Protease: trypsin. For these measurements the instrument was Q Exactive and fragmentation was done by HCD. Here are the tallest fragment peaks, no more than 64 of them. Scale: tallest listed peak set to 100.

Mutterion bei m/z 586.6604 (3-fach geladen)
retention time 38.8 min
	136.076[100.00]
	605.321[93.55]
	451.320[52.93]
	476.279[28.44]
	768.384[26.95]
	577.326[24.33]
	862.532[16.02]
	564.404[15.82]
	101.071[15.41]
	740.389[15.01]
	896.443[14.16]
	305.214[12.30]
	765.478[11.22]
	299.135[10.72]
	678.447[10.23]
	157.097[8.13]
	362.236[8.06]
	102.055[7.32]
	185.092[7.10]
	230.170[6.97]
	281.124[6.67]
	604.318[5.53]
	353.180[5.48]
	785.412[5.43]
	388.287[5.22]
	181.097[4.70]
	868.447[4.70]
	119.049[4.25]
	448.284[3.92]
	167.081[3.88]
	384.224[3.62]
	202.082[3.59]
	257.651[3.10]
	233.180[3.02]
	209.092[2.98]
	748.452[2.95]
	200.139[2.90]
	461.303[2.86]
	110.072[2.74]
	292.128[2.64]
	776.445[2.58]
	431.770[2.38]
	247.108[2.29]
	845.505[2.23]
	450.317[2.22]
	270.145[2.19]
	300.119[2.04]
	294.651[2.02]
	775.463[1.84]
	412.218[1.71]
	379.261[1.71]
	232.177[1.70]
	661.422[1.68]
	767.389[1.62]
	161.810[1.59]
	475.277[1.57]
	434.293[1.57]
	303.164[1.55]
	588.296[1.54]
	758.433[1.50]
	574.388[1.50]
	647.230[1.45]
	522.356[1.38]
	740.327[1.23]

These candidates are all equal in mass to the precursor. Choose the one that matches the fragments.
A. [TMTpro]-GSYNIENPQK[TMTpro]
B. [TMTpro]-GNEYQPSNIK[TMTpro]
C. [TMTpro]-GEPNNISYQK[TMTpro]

[TMTpro]-GNEYQPSNIK[TMTpro], choice B. Matched ions (b and y): 2 for A, 12 for B and 2 for C.

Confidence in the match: 99%
Matched peaks: 136.076: imm Y, 605.321: b3, 451.320: y1, 476.279: b2, 768.384: b4, 577.326: y7²⁺, 862.532: y5, 564.404: y2, 101.071: imm Q, 740.389: a4, 896.443: b5, 305.214: whole tag, 765.478: y4, 299.135: int(PSN), 678.447: y3, 157.097: int(PS-CO), 362.236: b1, 102.055: imm E, 185.092: int(PS), 281.124: int(PSN-H2O), 868.447: a5, 448.284: a2, 167.081: int(PS-H2O), 202.082: int(SN), 748.452: y4-NH3, 292.128: int(YQ), 431.770: y5²⁺, 845.505: y5-NH3, 412.218: int(PSNI), 661.422: y3-NH3, 434.293: y1-NH3, 588.296: b3-NH3